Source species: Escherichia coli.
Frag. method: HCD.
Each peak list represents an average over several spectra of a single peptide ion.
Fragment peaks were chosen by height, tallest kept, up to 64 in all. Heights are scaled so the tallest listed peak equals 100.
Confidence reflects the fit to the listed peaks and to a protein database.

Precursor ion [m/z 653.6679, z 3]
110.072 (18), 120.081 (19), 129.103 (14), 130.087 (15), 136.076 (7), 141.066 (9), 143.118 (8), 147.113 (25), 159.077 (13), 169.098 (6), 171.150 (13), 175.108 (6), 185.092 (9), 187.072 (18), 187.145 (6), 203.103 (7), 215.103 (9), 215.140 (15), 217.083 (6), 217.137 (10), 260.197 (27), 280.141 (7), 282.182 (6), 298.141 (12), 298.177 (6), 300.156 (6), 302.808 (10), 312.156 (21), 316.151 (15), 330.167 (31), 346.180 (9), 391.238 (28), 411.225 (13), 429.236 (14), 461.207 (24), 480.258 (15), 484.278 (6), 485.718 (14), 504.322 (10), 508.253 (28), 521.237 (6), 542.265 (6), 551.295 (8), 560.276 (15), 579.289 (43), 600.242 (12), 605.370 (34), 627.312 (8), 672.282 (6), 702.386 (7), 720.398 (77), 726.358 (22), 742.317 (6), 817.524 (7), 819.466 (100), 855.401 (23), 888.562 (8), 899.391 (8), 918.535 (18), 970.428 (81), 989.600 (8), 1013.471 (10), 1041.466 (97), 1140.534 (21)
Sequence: ADIAHAFEDAVVDTLMIK, 0.99
Mods: none
Elemental formula: C87H139N21O28S
Calculated monoisotopic mass: 1957.9819 Da
Intensity explained: 83%
Order not shown by the fragments: A1-D2, A4-H5
Interpreted peaks: 819.466 y7; 1041.466 b10; 970.428 b9; 720.398 y6; 579.289 b6; 605.370 y5; 330.167 int. DTL; 508.253 b5; 391.238 y3; 260.197 y2; 147.113 y1; 461.207 int. DTLM; 855.401 b8; 726.358 b7; 1140.534 b11; 312.156 int. DTL-H2O; 120.081 Imm-F; 110.072 Imm-H; 918.535 y8; 187.072 b2; 316.151 int. VDT; 480.258 a5; 130.087 y1-NH3; 215.140 int. TL; 129.103 y1-H2O; 429.236 int. VDTL; 485.718 b9^2; 159.077 a2; 298.141 int. VDT-H2O; 504.322 y4; 1013.471 a10; 346.180 int. TLM; 215.103 int. VD; 551.295 a6; 702.386 y6-H2O; 280.141 int. AHA; 187.145 int. TL-CO; 300.156 b3; 217.083 int. DT; 521.237 b10^2